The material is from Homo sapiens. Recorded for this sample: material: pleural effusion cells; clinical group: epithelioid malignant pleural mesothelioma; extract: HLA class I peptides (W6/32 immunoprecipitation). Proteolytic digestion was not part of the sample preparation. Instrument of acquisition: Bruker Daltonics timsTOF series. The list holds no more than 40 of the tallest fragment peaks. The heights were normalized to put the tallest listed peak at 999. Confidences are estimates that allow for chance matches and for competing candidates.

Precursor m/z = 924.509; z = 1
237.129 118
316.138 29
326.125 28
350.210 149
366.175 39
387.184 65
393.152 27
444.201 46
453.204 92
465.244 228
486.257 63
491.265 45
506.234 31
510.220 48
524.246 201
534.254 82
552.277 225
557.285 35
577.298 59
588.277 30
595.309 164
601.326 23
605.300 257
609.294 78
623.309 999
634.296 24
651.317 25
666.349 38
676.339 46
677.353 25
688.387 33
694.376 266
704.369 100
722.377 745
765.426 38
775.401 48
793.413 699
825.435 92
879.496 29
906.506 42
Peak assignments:
688.387	y7
825.435	y8
237.129	b2
350.210	b3
465.244	b4
552.277	b5
623.309	b6
722.377	b7
793.413	b8
557.285	y6-H2O
534.254	b5-H2O
605.300	b6-H2O
704.369	b7-H2O
775.401	b8-H2O
595.309	a6
694.376	a7
765.426	a8
906.506	prec-H2O
366.175	internal HLD
387.184	internal LDSA
453.204	internal HLDS
Best match: VHLDSAVAL [very high]
Modifications: none
Formula: C41H69N11O13
Monoisotopic mass: 923.5076 Da
Explained intensity: 83%
Precursor neutral mass: 923.502 Da
Residues the ladder does not order: none